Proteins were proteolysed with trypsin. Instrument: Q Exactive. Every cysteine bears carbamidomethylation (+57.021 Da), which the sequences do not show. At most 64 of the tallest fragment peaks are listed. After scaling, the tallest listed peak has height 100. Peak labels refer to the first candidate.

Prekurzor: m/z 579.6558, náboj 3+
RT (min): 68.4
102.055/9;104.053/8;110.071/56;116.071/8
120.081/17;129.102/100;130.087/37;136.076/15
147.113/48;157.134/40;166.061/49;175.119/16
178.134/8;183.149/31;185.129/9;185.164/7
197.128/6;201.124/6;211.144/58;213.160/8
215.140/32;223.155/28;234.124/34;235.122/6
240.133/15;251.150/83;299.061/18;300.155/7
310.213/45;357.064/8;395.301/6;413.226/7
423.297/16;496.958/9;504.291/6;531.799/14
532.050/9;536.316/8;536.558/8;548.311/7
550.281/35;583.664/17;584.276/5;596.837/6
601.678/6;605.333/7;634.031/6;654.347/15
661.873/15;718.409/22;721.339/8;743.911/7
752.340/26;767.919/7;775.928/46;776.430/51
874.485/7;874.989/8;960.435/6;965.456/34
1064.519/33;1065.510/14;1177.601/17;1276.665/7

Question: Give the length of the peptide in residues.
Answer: Number of residues: 15.

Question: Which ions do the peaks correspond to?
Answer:
175.119 y1
413.226 y3
550.281 y4
752.340 y6
965.456 y8
1064.519 y9
1177.601 y10
1276.665 y11
743.911 y13++
251.150 b2
654.347 b12-NH3++
223.155 a2
310.213 internal-PLV
423.297 internal-PLVI
110.071 imm H

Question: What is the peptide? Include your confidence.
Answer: LHPLVIVNVSDHHTR
Confidence: firm
Runners-up: none found